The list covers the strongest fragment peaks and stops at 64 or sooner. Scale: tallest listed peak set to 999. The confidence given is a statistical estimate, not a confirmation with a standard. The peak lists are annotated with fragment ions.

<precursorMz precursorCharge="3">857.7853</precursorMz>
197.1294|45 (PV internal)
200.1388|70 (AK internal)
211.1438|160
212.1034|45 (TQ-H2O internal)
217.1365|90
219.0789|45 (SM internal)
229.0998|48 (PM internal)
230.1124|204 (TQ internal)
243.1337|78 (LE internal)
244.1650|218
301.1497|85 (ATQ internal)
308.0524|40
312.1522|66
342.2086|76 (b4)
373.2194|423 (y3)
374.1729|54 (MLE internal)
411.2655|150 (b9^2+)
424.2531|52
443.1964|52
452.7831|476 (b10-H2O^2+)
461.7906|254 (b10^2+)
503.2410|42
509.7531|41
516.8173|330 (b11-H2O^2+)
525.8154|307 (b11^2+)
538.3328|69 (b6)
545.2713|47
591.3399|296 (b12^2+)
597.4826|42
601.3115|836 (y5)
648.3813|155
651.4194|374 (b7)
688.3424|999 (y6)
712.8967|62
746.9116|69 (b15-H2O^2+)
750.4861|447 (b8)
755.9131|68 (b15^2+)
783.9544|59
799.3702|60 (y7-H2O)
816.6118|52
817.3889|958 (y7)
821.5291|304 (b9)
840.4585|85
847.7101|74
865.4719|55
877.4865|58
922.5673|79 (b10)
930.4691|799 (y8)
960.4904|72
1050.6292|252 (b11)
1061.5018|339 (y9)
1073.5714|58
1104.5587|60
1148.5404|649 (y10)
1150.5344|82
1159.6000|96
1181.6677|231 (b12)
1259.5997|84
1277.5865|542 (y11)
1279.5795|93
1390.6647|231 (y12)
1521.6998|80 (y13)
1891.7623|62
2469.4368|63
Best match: AAAKPVIVATQMLESMIESPMPTR (0.99)
Modifications: none | Calculated monoisotopic mass: 2570.3270 Da | Precursor error: +2.7 ppm | Intensity explained: 83% | Source protein: Pyruvate kinase (Pden_2276, A1B4C4) | Taxon: Paracoccus denitrificans | Precursor neutral mass: 2570.334 Da

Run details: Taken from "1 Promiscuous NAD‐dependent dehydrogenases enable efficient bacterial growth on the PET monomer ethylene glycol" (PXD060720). Species: Paracoccus denitrificans SD1. The peptides come from proteins digested with trypsin. Fragmentation was carried out by HCD, with Orbitrap Exploris 480 as the instrument.